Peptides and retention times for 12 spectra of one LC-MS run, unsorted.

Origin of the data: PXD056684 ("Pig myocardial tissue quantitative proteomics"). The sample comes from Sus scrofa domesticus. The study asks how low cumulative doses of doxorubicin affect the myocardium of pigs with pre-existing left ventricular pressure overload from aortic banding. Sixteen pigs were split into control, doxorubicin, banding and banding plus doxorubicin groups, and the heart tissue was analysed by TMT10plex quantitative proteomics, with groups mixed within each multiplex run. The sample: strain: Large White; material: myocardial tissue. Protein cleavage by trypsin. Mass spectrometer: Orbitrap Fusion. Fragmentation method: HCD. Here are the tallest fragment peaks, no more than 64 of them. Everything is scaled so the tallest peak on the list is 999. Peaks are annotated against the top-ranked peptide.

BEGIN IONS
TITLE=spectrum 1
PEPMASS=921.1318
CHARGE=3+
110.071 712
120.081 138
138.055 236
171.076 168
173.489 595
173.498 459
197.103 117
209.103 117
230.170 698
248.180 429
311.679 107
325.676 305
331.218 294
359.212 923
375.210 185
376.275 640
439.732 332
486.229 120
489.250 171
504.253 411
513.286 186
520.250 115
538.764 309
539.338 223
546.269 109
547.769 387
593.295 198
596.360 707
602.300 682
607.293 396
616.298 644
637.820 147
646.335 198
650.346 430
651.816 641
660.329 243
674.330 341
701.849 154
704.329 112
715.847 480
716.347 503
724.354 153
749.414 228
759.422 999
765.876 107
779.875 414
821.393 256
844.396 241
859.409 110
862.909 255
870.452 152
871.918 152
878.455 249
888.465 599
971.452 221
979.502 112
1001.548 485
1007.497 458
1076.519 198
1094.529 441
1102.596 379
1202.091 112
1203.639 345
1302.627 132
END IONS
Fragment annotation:
* 376.275 = y1
* 539.338 = y2
* 596.360 = y3
* 759.422 = y4
* 888.465 = y5
* 1001.548 = y6
* 1102.596 = y7
* 1203.639 = y8
* 1202.091 = y19^2
* 359.212 = b1
* 513.286 = b3
* 650.346 = b4
* 325.676 = b4^2
* 749.414 = b5
* 375.210 = b5^2
* 878.455 = b6
* 439.732 = b6^2
* 1007.497 = b7
* 504.253 = b7^2
* 1094.529 = b8
* 547.769 = b8^2
* 616.298 = b9^2
* 1302.627 = b10
* 651.816 = b10^2
* 715.847 = b11^2
* 779.875 = b12^2
* 870.452 = y5-H2O
* 1076.519 = b8-H2O
* 538.764 = b8-H2O^2
* 607.293 = b9-H2O^2
* 821.393 = b13-H2O^2
* 871.918 = b14-H2O^2
* 331.218 = a1
* 979.502 = a7
* 209.103 = internal-HA
* 520.250 = internal-PGHVE
* 110.071 = Imm-H
* 230.170 = cleaved tag
* 716.347 = b11^2 M+1
Possible sequences: {"[TMT6plex]-EPGHVEESHAQQTTLEYGYK[TMT6plex]": "confident, 99%"}
tR = 44.4 min

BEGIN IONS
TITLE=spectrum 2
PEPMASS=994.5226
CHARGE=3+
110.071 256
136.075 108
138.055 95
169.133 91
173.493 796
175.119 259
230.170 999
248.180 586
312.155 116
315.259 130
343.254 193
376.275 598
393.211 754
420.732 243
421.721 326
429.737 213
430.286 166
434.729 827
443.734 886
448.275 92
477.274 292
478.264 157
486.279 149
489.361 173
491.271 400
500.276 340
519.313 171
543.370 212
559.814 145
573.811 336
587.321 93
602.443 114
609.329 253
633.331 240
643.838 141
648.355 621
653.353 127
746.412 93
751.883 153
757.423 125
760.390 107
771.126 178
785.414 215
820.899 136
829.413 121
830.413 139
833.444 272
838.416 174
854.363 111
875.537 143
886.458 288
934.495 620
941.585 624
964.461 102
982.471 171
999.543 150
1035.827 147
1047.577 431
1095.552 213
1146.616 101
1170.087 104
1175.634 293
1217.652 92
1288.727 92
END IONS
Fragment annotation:
* 175.119 = y1
* 633.331 = y6
* 746.412 = y7
* 833.444 = y8
* 934.495 = y9
* 1047.577 = y10
* 1175.634 = y11
* 1288.727 = y12
* 448.275 = b2
* 519.313 = b3
* 648.355 = b4
* 785.414 = b5
* 393.211 = b5^2
* 886.458 = b6
* 443.734 = b6^2
* 999.543 = b7
* 500.276 = b7^2
* 1146.616 = b8
* 573.811 = b8^2
* 1217.652 = b9
* 609.329 = b9^2
* 760.390 = b12^2
* 434.729 = b6-H2O^2
* 491.271 = b7-H2O^2
* 643.838 = b10-H2O^2
* 751.883 = b12-NH3^2
* 838.416 = b14-H2O^2
* 757.423 = a5
* 110.071 = Imm-H
* 230.170 = cleaved tag
Possible sequences: {"[TMT6plex]-FAAEHTIFASNTSSLQITSLANATTR": "confident, 99%"}
tR = 169.4 min

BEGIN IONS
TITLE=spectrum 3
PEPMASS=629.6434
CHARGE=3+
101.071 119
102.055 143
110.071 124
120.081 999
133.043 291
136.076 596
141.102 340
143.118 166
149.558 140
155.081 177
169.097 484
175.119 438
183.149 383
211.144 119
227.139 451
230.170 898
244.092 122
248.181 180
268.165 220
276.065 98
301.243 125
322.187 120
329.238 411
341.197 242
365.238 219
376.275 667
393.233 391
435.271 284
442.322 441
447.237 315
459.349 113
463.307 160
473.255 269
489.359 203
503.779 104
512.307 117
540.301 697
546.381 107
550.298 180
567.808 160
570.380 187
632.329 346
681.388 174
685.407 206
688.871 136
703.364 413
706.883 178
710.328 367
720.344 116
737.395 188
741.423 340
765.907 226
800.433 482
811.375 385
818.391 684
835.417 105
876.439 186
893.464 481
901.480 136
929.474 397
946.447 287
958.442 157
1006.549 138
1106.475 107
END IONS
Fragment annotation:
* 175.119 = y1
* 322.187 = y2
* 435.271 = y3
* 550.298 = y4
* 710.328 = y5
* 811.375 = y6
* 958.442 = y7
* 329.238 = b1
* 442.322 = b2
* 570.380 = b3
* 685.407 = b4
* 800.433 = b5
* 929.474 = b6
* 301.243 = a1
* 901.480 = a6
* 101.071 = Imm-Q
* 102.055 = Imm-E
* 120.081 = Imm-F
* 133.043 = Imm-C(cam)
* 230.170 = cleaved tag
Possible sequences: {"[TMT6plex]-VLQDDEFTC[Carbamidomethyl]DLFR": "confident, 99%"}
tR = 194.1 min

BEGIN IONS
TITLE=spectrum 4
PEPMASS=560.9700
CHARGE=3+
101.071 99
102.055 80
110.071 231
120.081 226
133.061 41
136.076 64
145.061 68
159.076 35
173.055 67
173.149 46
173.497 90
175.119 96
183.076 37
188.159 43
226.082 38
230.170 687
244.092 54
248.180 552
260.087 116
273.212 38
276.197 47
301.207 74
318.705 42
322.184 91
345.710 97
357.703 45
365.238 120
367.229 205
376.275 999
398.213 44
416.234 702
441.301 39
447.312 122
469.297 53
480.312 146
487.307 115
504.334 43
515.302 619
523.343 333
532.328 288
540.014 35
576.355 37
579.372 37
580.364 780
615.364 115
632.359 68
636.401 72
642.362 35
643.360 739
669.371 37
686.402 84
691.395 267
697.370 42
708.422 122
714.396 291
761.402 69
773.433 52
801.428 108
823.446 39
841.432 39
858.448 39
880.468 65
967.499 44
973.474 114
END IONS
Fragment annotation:
* 376.275 = y1
* 523.343 = y2
* 580.364 = y3
* 708.422 = y4
* 823.446 = y5
* 880.468 = y6
* 967.499 = y7
* 301.207 = b1
* 416.234 = b2
* 515.302 = b3
* 643.360 = b4
* 714.396 = b5
* 801.428 = b6
* 858.448 = b7
* 973.474 = b8
* 691.395 = y4-NH3
* 697.370 = b5-NH3
* 273.212 = a1
* 487.307 = a3
* 615.364 = a4
* 686.402 = a5
* 773.433 = a6
* 145.061 = internal-SG
* 159.076 = internal-AS
* 173.055 = internal-GD
* 244.092 = internal-DQ
* 260.087 = internal-SGD
* 101.071 = Imm-Q
* 120.081 = Imm-F
* 230.170 = cleaved tag
Possible sequences: {"[TMT6plex]-ADVQASGDQGFK[TMT6plex]": "confident, 99%"}
tR = 54.4 min

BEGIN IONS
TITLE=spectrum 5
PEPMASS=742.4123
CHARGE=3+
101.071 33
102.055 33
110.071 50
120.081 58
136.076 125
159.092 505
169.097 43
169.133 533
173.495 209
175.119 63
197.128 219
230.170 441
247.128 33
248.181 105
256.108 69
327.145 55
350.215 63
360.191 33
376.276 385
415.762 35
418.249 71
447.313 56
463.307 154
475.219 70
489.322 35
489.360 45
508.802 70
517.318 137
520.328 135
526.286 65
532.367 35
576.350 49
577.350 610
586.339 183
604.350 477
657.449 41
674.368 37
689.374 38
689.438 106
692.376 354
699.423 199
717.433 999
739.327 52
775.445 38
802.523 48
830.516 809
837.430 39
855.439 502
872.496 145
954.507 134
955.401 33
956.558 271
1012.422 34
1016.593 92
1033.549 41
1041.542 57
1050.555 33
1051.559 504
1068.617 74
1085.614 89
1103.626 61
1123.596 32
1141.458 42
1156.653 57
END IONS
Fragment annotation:
* 376.276 = y1
* 463.307 = y2
* 520.328 = y3
* 577.350 = y4
* 692.376 = y5
* 855.439 = y6
* 954.507 = y7
* 1051.559 = y8
* 526.286 = y8^2
* 418.249 = b2
* 517.318 = b3
* 604.350 = b4
* 717.433 = b5
* 830.516 = b6
* 1016.593 = b7
* 1103.626 = b8
* 674.368 = y5-H2O
* 837.430 = y6-H2O
* 1033.549 = y8-H2O
* 586.339 = b4-H2O
* 699.423 = b5-H2O
* 1085.614 = b8-H2O
* 1156.653 = b9-H2O
* 489.322 = a3
* 689.438 = a5
* 802.523 = a6
* 169.097 = internal-AP
* 169.133 = internal-PV-CO
* 197.128 = internal-PV
* 360.191 = internal-PVY
* 475.219 = internal-PVYD
* 136.076 = Imm-Y
* 159.092 = Imm-W
* 230.170 = cleaved tag
Possible sequences: {"[TMT6plex]-STVSLIWSAPVYDGGSK[TMT6plex]": "confident, 99%"}
tR = 186.5 min

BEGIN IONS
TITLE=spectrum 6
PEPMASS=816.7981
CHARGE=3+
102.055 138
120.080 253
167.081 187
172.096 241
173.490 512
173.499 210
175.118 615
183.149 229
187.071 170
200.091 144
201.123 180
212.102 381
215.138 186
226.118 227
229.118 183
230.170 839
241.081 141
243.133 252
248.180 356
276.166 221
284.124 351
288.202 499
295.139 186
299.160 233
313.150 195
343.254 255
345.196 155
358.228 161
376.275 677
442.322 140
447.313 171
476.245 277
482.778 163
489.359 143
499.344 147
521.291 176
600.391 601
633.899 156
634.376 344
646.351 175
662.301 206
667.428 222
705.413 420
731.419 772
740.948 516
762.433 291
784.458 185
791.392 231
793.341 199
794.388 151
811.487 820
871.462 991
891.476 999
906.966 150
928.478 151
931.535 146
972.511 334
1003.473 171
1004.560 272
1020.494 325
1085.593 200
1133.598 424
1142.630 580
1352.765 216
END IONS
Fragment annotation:
* 175.118 = y1
* 731.419 = y6
* 931.535 = y8
* 1142.630 = y10
* 1352.765 = y12
* 343.254 = b1
* 442.322 = b2
* 499.344 = b3
* 600.391 = b4
* 811.487 = b6
* 295.139 = internal-TPN-H2O
* 313.150 = internal-TPN
* 120.080 = Imm-F
* 230.170 = cleaved tag
Possible sequences: {"[TMT6plex]-LVGTPNPSTPLPNTVPQFIAR": "confident, 99%"}
Looks chimeric with: [TMT6plex]-QYLAGELEVELTPQGTLAER (3+), giving b2 521.291, b3 634.376, y6 646.351, b4 705.413, b5 762.433, y8 871.462, b6 891.476, y9 972.511, b7 1004.560, y10 1085.593, b8 1133.598
tR = 195.4 min

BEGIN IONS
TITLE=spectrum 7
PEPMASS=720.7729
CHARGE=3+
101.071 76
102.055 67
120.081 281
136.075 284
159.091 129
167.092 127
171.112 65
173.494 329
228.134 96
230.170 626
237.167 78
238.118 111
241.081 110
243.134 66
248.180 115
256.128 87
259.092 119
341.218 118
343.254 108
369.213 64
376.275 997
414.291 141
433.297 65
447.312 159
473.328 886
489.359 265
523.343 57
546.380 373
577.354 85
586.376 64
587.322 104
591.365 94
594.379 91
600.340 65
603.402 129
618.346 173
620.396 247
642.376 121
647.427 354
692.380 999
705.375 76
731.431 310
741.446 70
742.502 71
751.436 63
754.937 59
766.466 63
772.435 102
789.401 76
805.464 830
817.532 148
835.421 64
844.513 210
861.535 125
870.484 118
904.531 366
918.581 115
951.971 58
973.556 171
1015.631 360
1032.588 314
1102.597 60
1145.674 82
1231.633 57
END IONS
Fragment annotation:
* 376.275 = y1
* 489.359 = y2
* 546.380 = y3
* 647.427 = y4
* 817.532 = y6
* 918.581 = y7
* 1015.631 = y8
* 343.254 = b1
* 414.291 = b2
* 577.354 = b3
* 692.380 = b4
* 805.464 = b5
* 904.531 = b6
* 1032.588 = b7
* 1145.674 = b8
* 742.502 = y5-H2O
* 171.112 = internal-GL
* 228.134 = internal-VQ
* 238.118 = internal-PTG-H2O
* 256.128 = internal-PTG
* 341.218 = internal-IVQ
* 369.213 = internal-LPTG
* 101.071 = Imm-Q
* 136.075 = Imm-Y
* 230.170 = cleaved tag
Possible sequences: {"[TMT6plex]-LAYDIVQLPTGLTGIK[TMT6plex]": "confident, 99%"}
tR = 250.2 min

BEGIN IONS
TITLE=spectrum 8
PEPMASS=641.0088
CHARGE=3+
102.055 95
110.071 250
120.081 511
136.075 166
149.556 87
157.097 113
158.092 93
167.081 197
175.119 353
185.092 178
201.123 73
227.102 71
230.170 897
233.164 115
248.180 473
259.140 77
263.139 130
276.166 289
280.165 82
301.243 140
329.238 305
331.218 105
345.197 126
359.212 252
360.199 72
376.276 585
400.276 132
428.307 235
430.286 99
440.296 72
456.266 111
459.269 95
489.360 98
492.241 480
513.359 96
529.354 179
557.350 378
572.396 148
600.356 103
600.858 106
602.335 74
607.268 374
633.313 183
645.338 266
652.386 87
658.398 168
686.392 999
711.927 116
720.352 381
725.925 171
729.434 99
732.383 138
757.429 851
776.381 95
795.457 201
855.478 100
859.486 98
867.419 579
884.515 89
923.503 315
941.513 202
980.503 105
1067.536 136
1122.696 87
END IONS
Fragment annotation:
* 175.119 = y1
* 276.166 = y2
* 492.241 = y4
* 607.268 = y5
* 720.352 = y6
* 867.419 = y7
* 980.503 = y8
* 1067.536 = y9
* 329.238 = b1
* 428.307 = b2
* 557.350 = b3
* 686.392 = b4
* 757.429 = b5
* 941.513 = b7
* 158.092 = y1-NH3
* 259.140 = y2-NH3
* 923.503 = b7-H2O
* 301.243 = a1
* 529.354 = a3
* 658.398 = a4
* 729.434 = a5
* 157.097 = internal-PS-CO
* 167.081 = internal-PS-H2O
* 185.092 = internal-PS
* 201.123 = internal-SI
* 102.055 = Imm-E
* 120.081 = Imm-F
* 230.170 = cleaved tag
Possible sequences: {"[TMT6plex]-VVEEAPSIFLDSETR": "confident, 99%"}
tR = 164.8 min

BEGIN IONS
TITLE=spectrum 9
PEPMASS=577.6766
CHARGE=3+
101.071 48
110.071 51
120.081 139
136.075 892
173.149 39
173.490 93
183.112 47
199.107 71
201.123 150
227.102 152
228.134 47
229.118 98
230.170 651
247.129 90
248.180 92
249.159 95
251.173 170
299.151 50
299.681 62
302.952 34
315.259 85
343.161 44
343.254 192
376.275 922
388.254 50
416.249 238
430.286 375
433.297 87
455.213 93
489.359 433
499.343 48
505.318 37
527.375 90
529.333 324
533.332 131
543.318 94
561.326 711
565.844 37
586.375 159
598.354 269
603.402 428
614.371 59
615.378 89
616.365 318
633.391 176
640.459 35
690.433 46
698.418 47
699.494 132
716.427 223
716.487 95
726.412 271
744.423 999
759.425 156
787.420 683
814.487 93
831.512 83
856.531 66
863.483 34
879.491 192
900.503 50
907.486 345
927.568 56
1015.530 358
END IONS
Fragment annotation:
* 376.275 = y1
* 489.359 = y2
* 603.402 = y3
* 716.487 = y4
* 831.512 = y5
* 343.254 = b1
* 430.286 = b2
* 561.326 = b3
* 787.420 = b5
* 900.503 = b6
* 1015.530 = b7
* 586.375 = y3-NH3
* 814.487 = y5-NH3
* 927.568 = y6-NH3
* 543.318 = b3-H2O
* 315.259 = a1
* 533.332 = a3
* 759.425 = a5
* 343.161 = internal-DLN
* 455.213 = internal-PEID
* 230.170 = cleaved tag
Possible sequences: {"[TMT6plex]-ISMPEIDLNLK[TMT6plex]": "confident, 99%"}
tR = 204.0 min

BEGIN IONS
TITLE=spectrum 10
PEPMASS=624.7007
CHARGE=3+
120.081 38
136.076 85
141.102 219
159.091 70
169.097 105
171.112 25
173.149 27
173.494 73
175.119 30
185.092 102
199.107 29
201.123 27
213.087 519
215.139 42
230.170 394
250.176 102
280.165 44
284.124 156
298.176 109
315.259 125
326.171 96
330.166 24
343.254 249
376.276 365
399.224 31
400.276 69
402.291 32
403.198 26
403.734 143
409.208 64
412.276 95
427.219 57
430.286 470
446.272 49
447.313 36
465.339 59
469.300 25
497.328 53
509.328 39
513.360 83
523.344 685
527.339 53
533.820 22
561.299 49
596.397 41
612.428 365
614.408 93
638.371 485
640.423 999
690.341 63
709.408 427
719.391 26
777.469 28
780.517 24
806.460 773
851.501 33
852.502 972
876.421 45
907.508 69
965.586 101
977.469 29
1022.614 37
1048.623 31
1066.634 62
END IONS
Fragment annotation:
* 376.276 = y1
* 523.344 = y2
* 638.371 = y3
* 709.408 = y4
* 806.460 = y5
* 403.734 = y5^2
* 907.508 = y6
* 343.254 = b1
* 430.286 = b2
* 527.339 = b3
* 640.423 = b4
* 852.502 = b6
* 965.586 = b7
* 1066.634 = b8
* 412.276 = b2-H2O
* 509.328 = b3-H2O
* 1048.623 = b8-H2O
* 315.259 = a1
* 402.291 = a2
* 612.428 = a4
* 141.102 = internal-PA-CO
* 169.097 = internal-PA
* 171.112 = internal-TP-CO
* 185.092 = internal-SP
* 199.107 = internal-TP
* 213.087 = internal-PD
* 215.139 = internal-IT
* 280.165 = internal-SPL-H2O
* 284.124 = internal-PAD
* 298.176 = internal-SPL
* 326.171 = internal-LPD
* 330.166 = internal-DIT
* 427.219 = internal-PDIT
* 120.081 = Imm-F
* 230.170 = cleaved tag
Possible sequences: {"[TMT6plex]-ISPLPDITPADFK[TMT6plex]": "confident, 99%"}
tR = 207.3 min

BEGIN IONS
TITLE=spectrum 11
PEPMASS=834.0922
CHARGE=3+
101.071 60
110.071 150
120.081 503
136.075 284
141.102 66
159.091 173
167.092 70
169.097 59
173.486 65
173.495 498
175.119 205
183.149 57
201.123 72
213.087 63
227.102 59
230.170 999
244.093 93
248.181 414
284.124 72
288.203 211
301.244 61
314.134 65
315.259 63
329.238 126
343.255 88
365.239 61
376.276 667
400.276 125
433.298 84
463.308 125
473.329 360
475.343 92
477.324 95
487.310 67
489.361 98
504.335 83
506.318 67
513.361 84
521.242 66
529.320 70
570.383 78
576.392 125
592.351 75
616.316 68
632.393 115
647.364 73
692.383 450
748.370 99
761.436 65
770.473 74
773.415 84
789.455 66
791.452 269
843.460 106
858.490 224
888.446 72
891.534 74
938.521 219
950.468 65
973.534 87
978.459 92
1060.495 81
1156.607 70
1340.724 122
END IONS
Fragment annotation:
* 376.276 = y1
* 504.335 = y2
* 632.393 = y4
* 761.436 = y5
* 858.490 = y6
* 506.318 = b2
* 692.383 = b4
* 791.452 = b5
* 938.521 = b6
* 487.310 = y2-NH3
* 616.316 = y9-H2O^2
* 365.239 = a1
* 284.124 = internal-PEG
* 314.134 = internal-PTD
* 101.071 = Imm-Q
* 120.081 = Imm-F
* 136.075 = Imm-Y
* 230.170 = cleaved tag
Possible sequences: {"[TMT6plex]-YLADVFPTDFEDPEGAQK[TMT6plex]": "confident, 99%"}
tR = 220.0 min

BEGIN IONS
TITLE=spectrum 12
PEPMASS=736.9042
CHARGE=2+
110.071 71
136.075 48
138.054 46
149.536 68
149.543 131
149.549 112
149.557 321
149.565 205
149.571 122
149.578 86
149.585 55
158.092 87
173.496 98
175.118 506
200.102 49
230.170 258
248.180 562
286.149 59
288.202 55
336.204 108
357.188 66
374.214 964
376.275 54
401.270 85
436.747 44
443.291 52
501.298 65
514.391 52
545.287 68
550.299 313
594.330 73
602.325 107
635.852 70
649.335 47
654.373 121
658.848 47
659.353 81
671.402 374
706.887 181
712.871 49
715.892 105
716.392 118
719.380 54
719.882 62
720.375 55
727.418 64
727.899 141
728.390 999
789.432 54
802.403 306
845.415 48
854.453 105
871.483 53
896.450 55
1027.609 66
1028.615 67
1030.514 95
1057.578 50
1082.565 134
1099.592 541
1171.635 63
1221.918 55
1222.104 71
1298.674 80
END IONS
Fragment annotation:
* 175.118 = y1
* 374.214 = y3
* 602.325 = y5
* 802.403 = y7
* 1030.514 = y9
* 443.291 = b2
* 671.402 = b4
* 871.483 = b6
* 1099.592 = b8
* 550.299 = b8^2
* 158.092 = y1-NH3
* 286.149 = y2-NH3
* 357.188 = y3-NH3
* 654.373 = b4-NH3
* 854.453 = b6-NH3
* 1082.565 = b8-NH3
* 727.899 = p-H2O^2
* 728.390 = p-NH3^2
* 200.102 = internal-AQ
* 230.170 = cleaved tag
Possible sequences: {"[TMT6plex]-GRLDAELDAQR": "confident, 99%"}
tR = 33.0 min